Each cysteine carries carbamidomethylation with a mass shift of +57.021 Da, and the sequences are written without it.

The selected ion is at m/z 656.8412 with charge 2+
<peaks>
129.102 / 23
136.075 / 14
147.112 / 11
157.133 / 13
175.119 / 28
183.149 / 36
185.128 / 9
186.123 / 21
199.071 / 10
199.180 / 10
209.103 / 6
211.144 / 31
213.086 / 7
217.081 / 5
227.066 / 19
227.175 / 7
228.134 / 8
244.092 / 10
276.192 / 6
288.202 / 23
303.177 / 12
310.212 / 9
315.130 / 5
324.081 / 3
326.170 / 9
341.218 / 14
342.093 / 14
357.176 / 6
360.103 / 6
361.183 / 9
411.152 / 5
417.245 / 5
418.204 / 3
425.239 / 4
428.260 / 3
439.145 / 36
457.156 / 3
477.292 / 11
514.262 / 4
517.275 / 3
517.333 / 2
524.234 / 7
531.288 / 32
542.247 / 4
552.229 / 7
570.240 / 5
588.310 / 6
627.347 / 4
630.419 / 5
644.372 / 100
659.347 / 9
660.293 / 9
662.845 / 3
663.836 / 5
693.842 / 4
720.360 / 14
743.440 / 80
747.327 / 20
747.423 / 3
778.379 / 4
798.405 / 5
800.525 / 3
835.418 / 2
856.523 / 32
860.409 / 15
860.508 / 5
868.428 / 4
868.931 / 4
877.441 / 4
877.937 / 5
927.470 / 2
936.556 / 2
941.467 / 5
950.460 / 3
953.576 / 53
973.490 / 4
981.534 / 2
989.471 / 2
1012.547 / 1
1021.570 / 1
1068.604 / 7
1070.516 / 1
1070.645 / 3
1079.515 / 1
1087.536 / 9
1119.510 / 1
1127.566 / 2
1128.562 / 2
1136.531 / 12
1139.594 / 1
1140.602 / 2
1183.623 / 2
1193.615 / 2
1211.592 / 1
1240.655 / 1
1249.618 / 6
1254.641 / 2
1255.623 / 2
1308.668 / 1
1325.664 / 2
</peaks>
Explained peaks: {"y1": 175.119, "y2": 288.202, "y3": 417.245, "y4": 531.288, "y5": 644.372, "y6": 743.440, "y7": 856.523, "y8": 953.576, "y8^2+": 477.292, "y9": 1068.604, "y10": 1183.623, "b3": 360.103, "b4": 457.156, "b5": 570.240, "y4-NH3": 514.262, "y5-NH3": 627.347, "y8-NH3": 936.556, "b2-H2O": 227.066, "b3-H2O": 342.093, "b4-H2O": 439.145, "b5-H2O": 552.229, "a2": 217.081, "a5": 542.247, "int. PL-CO": 183.149, "int. PL": 211.144, "int. DP": 213.086, "int. LN": 228.134, "int. NE": 244.092, "int. PLV": 310.212, "int. DPL": 326.170, "int. LNE": 357.176, "int. DPLV": 425.239}
Best match: EDDPLVLNEIR (0.99)
Chemical formula: C56H93N15O21 | Calculated mass: 1311.6670 Da | Error: +0.6 ppm | Precursor neutral mass: 1311.668 Da | Cleavage: one end was not made by the enzyme | Order taken from the database: none

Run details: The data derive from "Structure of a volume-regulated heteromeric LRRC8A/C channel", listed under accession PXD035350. The study covers Homo sapiens and Mus musculus. Protein digestion was performed with trypsin. MS/MS acquired on Orbitrap Exploris 480.